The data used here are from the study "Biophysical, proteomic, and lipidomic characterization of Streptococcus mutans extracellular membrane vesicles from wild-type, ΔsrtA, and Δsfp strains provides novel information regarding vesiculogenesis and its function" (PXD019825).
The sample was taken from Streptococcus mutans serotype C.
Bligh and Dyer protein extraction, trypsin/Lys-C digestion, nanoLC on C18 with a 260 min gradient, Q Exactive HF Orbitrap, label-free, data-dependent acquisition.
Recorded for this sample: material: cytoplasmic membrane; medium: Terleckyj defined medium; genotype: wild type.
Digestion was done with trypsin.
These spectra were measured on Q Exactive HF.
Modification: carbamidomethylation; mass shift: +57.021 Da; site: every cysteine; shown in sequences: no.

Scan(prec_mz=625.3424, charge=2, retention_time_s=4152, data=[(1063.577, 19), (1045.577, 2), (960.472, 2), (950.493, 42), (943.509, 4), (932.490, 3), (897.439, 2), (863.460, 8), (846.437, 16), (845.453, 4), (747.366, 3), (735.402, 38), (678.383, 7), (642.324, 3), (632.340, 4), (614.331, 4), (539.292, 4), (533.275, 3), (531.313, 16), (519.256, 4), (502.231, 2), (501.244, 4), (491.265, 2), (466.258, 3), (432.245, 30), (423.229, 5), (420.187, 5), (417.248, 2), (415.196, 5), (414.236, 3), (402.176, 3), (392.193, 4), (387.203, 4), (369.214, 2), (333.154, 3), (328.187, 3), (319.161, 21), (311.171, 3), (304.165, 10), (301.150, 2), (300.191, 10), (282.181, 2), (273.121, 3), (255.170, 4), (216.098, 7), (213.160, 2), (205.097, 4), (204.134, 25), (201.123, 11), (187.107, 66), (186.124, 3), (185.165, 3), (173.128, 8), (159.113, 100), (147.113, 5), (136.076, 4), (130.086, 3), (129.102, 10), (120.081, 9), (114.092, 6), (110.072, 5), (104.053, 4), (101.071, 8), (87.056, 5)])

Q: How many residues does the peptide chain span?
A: 12 residues.

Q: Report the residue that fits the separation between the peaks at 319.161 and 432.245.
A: The distance between the peaks is 113.084, which fits the residue mass of leucine or isoleucine (L/I), 113.084.

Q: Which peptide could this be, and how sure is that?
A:
#1 SVLSQGFVLDGK | secure

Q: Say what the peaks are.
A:
ion	m/z
a2	159.11
b2	187.11
y9	950.49
y7	735.40
y4	432.25
y2	204.13
y3	319.16
y10	1063.58
y5	531.31
y8-NH3	846.44
internal LS	201.12
b3	300.19
y1-H2O	129.10
internal GFV	304.17
Imm-F	120.08
y8	863.46
Imm-Q	101.07
internal LS-CO	173.13
y6	678.38
internal SQ	216.10
internal SQGF	420.19
y1	147.11
y8-H2O^2	423.23
internal GF	205.10
y8-H2O	845.45
internal SQG	273.12
y4-H2O	414.24
internal VL-CO	185.17
y2-H2O	186.12
internal QGF	333.15
y9-H2O	932.49
y1-NH3	130.09
internal VLD	328.19
internal VL	213.16
b4-H2O	369.21
y3-H2O	301.15
b3-H2O	282.18
internal GFVL	417.25

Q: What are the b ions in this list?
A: b2 and b3.

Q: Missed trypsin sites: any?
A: Count: 0.

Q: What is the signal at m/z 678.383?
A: m/z 678.383, ion y6, the last 6 residues (FVLDGK), charge 1+.